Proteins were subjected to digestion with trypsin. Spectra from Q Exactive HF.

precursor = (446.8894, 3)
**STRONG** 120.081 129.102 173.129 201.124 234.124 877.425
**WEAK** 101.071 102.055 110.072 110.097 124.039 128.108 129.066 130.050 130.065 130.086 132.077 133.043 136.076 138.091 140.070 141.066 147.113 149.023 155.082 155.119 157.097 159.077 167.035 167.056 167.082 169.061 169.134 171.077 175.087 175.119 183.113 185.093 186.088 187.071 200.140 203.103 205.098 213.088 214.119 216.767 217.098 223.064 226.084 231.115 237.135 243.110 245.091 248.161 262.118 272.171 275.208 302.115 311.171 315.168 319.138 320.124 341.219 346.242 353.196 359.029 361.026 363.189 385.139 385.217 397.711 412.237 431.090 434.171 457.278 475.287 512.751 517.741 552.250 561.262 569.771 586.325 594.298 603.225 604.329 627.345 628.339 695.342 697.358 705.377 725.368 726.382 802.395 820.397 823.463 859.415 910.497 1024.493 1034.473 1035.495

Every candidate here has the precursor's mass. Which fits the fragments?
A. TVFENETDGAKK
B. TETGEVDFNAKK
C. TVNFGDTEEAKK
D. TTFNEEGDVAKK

TVNFGDTEEAKK, listed as C.

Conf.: very strong, 99%
Ions assigned: 102.055 [imm. E], 120.081 [imm. F], 129.102 [y1-H2O], 130.086 [y1-NH3], 147.113 [y1], 173.129 [a2], 183.113 [b2-H2O], 200.140 [internal-AK], 201.124 [b2], 205.098 [internal-FG], 214.119 [internal-VN], 234.124 [internal-NF-CO], 262.118 [internal-NF], 275.208 [y2], 315.168 [b3], 319.138 [internal-NFG], 320.124 [internal-FGD], 346.242 [y3], 353.196 [y6^2+], 457.278 [y4-H2O], 475.287 [y4], 512.751 [y9^2+], 561.262 [y10-NH3^2+], 569.771 [y10^2+], 586.325 [y5-H2O], 604.329 [y5], 705.377 [y6], 802.395 [y7-H2O], 820.397 [y7], 859.415 [y8-H2O], 877.425 [y8], 1024.493 [y9]